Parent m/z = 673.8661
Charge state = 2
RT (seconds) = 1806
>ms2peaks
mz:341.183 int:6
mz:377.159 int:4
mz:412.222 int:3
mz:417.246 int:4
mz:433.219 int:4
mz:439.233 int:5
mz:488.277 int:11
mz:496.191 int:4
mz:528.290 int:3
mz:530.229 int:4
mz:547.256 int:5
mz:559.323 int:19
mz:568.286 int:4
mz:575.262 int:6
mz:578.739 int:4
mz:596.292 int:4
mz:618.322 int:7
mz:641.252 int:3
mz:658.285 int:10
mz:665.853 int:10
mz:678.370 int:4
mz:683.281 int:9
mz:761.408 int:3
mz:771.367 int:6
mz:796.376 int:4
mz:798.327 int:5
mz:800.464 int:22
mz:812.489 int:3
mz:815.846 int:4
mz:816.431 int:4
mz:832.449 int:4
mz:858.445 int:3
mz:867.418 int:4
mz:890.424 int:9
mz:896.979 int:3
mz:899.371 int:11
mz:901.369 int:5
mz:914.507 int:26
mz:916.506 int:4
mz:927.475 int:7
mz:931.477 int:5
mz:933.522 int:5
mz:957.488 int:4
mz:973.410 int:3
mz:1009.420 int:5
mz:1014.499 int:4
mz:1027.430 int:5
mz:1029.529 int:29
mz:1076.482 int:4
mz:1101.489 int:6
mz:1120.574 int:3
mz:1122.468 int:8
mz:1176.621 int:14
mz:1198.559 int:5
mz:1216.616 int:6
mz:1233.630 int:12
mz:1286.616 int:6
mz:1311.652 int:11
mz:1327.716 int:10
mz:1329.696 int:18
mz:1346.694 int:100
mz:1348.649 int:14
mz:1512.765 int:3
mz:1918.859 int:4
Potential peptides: {"IGFDNQLAAIER": "90%"}
Elemental formula: C59H95N17O19
Monoisotopic mass: 1345.6990 Da
Mass error: +13.8 ppm
Bond coverage: 8 of 11
Precursor neutral mass: 1345.718 Da
Peak identities:
  1029.529 y9
  914.507 y8
  800.464 y7
  559.323 y5
  1176.621 y10
  1233.630 y11
  488.277 y4
  658.285 b6-NH3
  1216.616 y11-NH3
  771.367 b7-NH3
  547.256 b5
  530.229 b5-NH3
  417.246 y3

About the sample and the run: The sample material stems from Phytophthora nicotianae. The sample: material: zoospore flagella membrane fraction; time: zoospore stage; medium: V8 liquid medium, then 2% water agar for 7 days, zoospores released in water; extract: membrane-enriched (Mem-PER), SDS-PAGE gel band in-gel tryptic digest. Cleaved with trypsin. Acquired on timsTOF Pro.